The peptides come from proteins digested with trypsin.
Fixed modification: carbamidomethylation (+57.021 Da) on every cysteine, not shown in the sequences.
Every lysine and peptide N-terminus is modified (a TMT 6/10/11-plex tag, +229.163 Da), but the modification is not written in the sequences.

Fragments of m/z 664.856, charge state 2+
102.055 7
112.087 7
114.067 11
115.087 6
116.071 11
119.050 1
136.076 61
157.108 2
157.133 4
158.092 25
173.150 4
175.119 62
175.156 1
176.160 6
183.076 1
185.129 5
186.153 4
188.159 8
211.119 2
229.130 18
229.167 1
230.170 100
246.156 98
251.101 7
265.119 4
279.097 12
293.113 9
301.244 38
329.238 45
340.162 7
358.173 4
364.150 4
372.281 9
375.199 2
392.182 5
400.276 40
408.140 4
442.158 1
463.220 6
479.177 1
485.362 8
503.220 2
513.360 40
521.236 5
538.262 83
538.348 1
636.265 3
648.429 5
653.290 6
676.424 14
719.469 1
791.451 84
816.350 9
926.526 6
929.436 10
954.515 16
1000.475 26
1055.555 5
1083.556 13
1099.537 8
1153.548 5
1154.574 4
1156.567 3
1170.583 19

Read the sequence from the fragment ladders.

Neutral precursor mass: 1327.697 Da, from m/z 664.856 at charge 2+.

For the y series, read from the C-terminus and start from water plus a proton (19.018):
y1 175.119: +156.101 = R
y2 246.156: +71.037 = A
y3 375.199: +129.043 = E
y4 538.262: +163.063 = Y
y5 653.290: +115.028 = D
y6 816.350: +163.060 = Y
y7 929.436: +113.086 = L/I
y8 1000.475: +71.039 = A
What remains between the final y ion and the whole peptide (MH+)? 328.23 = V with the terminal +229.16

b series | from N-terminus | start H+ (1.007):
b1 329.238: +328.231 = V with the terminal +229.16
b2 400.276: +71.038 = A
b3 513.360: +113.084 = L/I
b4 676.424: +163.064 = Y
b5 791.451: +115.027 = D
b6 954.515: +163.064 = Y
b7 1083.556: +129.041 = E
MH+ - H2O - last b ion: 227.14 = a mass that would fit A + R, or L/I + N, or Q + V

The peptide matched here is VALYDYEAR; its mass is calculated as 1327.698 Da. The steps do not tell L from I, so the letters chosen there are not shown by the ladders.

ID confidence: 0.99
Interpreted peaks: [(230.17, "tag ion"), (246.16, "y2"), (791.45, "b5"), (538.26, "y4"), (175.12, "y1"), (136.08, "Imm-Y"), (329.24, "b1"), (513.36, "b3"), (400.28, "b2"), (301.24, "a1"), (1000.48, "y8"), (158.09, "y1-NH3"), (229.13, "y2-NH3"), (954.52, "b6"), (676.42, "b4"), (1083.56, "b7"), (279.10, "internal-YD"), (929.44, "y7"), (293.11, "internal-YE"), (816.35, "y6"), (372.28, "a2"), (485.36, "a3"), (112.09, "Imm-R-NH3"), (251.10, "internal-YD-CO"), (102.06, "Imm-E"), (653.29, "y5"), (463.22, "internal-ALYD"), (392.18, "internal-LYD"), (521.24, "y4-NH3"), (185.13, "internal-AL"), (648.43, "a4"), (1055.56, "a7"), (265.12, "internal-YE-CO"), (157.13, "internal-AL-CO"), (408.14, "internal-DYE"), (364.15, "internal-YEA"), (358.17, "y3-NH3"), (636.27, "y5-NH3"), (157.11, "y1-H2O"), (375.20, "y3"), (479.18, "internal-DYEA"), (442.16, "internal-YDY")]